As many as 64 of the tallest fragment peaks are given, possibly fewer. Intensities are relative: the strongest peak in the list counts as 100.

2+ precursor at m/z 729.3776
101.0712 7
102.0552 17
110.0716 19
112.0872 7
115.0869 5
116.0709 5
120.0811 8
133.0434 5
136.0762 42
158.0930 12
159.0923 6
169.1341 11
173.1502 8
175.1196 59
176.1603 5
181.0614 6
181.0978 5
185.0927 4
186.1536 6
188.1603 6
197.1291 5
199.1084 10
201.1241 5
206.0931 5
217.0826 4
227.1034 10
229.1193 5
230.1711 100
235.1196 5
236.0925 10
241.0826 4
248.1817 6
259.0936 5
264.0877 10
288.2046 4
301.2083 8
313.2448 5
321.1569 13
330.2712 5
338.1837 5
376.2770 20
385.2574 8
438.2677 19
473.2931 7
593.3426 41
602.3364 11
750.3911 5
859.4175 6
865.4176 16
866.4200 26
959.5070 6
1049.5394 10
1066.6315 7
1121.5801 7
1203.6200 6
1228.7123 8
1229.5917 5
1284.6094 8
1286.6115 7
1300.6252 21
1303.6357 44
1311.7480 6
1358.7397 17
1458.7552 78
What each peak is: whole tag (230.1711); y1 (175.1196); imm. Y (136.0762); y5 (593.3426); imm. E (102.0552); b4 (865.4176); y2-NH3 (321.1569); y1-NH3 (158.0930); b6 (1049.5394); imm. R-NH3 (112.0872); b3 (750.3911); y2 (338.1837)
Proposed sequence: (+229.16)-YEK(+100.02)DIAAYR
Probability: 0.90
PTMs: a TMT 6/10/11-plex tag on the N-terminus and succinylation on K3
Calculated monoisotopic mass: 1456.7401 Da
Cleavages seen: 5 of 8
Neutral mass: 1456.741 Da

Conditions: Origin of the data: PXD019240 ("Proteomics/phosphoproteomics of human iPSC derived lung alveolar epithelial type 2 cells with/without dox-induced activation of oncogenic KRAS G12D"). Source organism: Homo sapiens. Experimental condition: strain: iPSC line with NKX2-1 GFP and SFTPC tdTomato reporters; material: iPSC-derived alveolar epithelial type 2 cells; genotype: doxycycline-inducible KRAS G12D in AAVS1; extract: whole proteome; tmt mix: doxycycline vs vehicle. Enzyme used for proteolysis: trypsin. Which instrument? Q Exactive HF-X. Fragment m/z values are singly charged equivalents where a charge could be assigned, and as recorded otherwise.